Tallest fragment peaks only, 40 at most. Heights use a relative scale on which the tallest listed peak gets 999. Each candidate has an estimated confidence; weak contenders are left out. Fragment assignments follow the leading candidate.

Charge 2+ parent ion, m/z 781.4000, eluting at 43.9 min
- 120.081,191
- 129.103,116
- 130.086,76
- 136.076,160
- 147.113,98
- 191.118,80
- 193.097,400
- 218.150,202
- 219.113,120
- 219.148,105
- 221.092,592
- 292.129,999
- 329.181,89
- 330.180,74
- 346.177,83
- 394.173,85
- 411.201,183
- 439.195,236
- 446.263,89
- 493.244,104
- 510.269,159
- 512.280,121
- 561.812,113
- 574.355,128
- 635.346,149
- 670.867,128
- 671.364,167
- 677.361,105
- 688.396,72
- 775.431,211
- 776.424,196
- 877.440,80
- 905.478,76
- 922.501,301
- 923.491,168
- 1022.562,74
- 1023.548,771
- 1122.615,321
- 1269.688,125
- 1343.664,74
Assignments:
147.113	y1 +K
218.150	y2 +A
446.263	y4 +VE
574.355	y5 +K
688.396	y6 +N
775.431	y7 +S
922.501	y8 +F
1023.548	y9 +T
512.280	y9²⁺
1122.615	y10 +V
561.812	y10²⁺
1269.688	y11 +F
635.346	y11²⁺
670.867	y12²⁺ +A
221.092	b2 +GY
292.129	b3 +A
439.195	b4 +F
1343.664	b12
129.103	y1-H2O
130.086	y1-NH3
329.181	y3-H2O
905.478	y8-NH3
193.097	a2
411.201	a4
191.118	int. AF-CO
219.113	int. AF
120.081	F immonium
136.076	Y immonium
671.364	y12²⁺ iso1
Possible sequences:
1) GYAFVTFSNKVEAK isolated at M+1 - 90%
Modified residues: none | Molecular formula: C73H109N17O21 | Calculated monoisotopic mass: 1559.7984 Da | Cleavages seen: 11 of 13 | Protein: APOBEC1 complementation factor (A1CF, Q9NQ94) | Residues: 97-110 | Species: Homo sapiens | Order taken from the database: G1-Y2, V11-E12

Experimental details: The sample comes from Homo sapiens. Proteins were proteolysed with trypsin. Fragmentation technique: HCD.